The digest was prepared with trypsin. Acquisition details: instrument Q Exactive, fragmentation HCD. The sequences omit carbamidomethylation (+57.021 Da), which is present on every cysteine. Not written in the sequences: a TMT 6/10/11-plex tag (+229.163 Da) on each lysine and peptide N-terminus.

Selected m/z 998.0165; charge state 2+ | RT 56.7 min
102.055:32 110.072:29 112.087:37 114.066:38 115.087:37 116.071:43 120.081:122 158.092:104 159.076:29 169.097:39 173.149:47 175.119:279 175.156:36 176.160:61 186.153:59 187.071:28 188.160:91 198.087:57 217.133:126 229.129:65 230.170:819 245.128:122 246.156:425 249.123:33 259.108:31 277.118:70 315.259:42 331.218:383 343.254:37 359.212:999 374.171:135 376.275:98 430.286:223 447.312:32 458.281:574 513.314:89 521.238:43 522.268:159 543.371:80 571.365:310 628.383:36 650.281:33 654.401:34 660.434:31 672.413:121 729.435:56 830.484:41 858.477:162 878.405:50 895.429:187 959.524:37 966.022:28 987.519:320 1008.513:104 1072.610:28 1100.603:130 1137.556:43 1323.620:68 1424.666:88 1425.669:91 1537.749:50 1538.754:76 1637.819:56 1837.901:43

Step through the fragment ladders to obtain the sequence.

The precursor has m/z 998.0165 and charge 2+, which gives a neutral mass of 1994.018 Da.

Take water plus a proton (19.018) as the start and read the y series from the C-terminus:
y1 175.119: +156.101 = R
y2 246.156: +71.037 = A
y4 522.268: +276.112 = perhaps E + F (order unknown)
y 895.429: +373.161 = a gap, left open
y 1008.513: +113.084 = L/I
y 1137.556: +129.043 = E
y 1323.620: +186.064 = perhaps W, or A + D, or E + G (order unknown)
y 1424.666: +101.046 = T
y 1537.749: +113.083 = L/I
The gap from the last y ion to the whole peptide (MH+) is 457.28, which corresponds to perhaps D + L/I, or E + V, after taking off the terminal +229.16 (order unknown)

b ladder as read from the N-terminus, with a proton (1.007) as the base:
b1 359.212: +358.205 = E with the terminal +229.16
b2 458.281: +99.069 = V
b3 571.365: +113.084 = L/I
b4 672.413: +101.048 = T
b5 729.435: +57.022 = G
b6 858.477: +129.042 = E
b7 987.519: +129.042 = E
b8 1100.603: +113.084 = L/I

Reading, N- to C-terminus: EVLTGEEL(373.161 Da)(276.112 Da)AR (unresolved stretches are given as masses). L stands for leucine or isoleucine, which have the same mass.

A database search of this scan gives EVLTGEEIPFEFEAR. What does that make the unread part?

373.161: PFE, 373.164 by calculation
276.112: FE, 276.111 by calculation
Peptide mass: 1994.020 Da (calculated).

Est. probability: 0.99
Ion assignments: y1 +R at 175.119, y2 +A at 246.156, y4 +FE at 522.268, y7 +PFE at 895.429, y8 +I at 1008.513, y9 +E at 1137.556, y11 +GE at 1323.620, y12 +T at 1424.666, y13 +L at 1537.749, b1 +E at 359.212, b2 +V at 458.281, b3 +L at 571.365, b4 +T at 672.413, b5 +G at 729.435, b6 +E at 858.477, b7 +E at 987.519, b8 +I at 1100.603, y1-NH3 at 158.092, y2-NH3 at 229.129, y7-NH3 at 878.405, b4-H2O at 654.401, a1 at 331.218, a2 at 430.286, a3 at 543.371, a6 at 830.484, a7 at 959.524, a8 at 1072.610, int. TG at 159.076, int. GE at 187.071, int. PF-CO at 217.133, int. PF at 245.128, int. FE-CO at 249.123, int. FE-H2O at 259.108, int. FE at 277.118, int. PFE at 374.171, int. PFEF at 521.238, int. PFEFE at 650.281, Imm-E at 102.055, Imm-R-NH3 at 112.087, Imm-F at 120.081, whole tag at 230.170, y12 13C at 1425.669, y13 13C at 1538.754